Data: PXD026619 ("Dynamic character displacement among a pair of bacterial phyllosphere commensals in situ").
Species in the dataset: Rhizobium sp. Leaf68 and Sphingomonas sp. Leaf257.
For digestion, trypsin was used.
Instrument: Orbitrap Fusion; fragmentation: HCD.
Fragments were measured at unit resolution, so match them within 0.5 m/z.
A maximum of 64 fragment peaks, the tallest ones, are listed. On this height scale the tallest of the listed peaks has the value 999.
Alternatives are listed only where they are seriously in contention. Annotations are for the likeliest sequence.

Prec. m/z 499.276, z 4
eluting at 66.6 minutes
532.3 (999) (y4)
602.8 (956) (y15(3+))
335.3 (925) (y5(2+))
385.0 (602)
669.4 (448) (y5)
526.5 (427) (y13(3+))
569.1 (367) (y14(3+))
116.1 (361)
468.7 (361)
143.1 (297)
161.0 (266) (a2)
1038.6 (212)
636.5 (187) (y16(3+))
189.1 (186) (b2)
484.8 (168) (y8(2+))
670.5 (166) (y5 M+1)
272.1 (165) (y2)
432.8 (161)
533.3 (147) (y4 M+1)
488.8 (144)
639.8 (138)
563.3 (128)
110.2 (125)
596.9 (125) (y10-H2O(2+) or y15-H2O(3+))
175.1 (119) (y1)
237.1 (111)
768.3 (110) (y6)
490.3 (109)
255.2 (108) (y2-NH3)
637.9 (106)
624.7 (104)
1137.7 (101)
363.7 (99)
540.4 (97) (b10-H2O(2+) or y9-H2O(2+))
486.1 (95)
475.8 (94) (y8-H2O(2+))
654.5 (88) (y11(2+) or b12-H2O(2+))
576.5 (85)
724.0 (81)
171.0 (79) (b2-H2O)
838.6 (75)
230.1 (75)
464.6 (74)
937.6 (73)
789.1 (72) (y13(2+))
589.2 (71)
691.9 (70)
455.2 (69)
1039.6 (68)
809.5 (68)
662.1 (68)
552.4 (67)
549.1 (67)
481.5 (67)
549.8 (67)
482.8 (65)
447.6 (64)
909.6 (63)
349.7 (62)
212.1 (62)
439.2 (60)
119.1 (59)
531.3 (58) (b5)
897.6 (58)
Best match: STTQIRPIEAEVHFLPR
Match confidence: very high
Backbone bonds with an ion: 11 of 16 | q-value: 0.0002 | From protein: Polyribonucleotide nucleotidyltransferase (pnp, A0A147J6L8) | Residues: 319-335 | Stretches of unproven order: R6-E9, A10-E11, F14-L15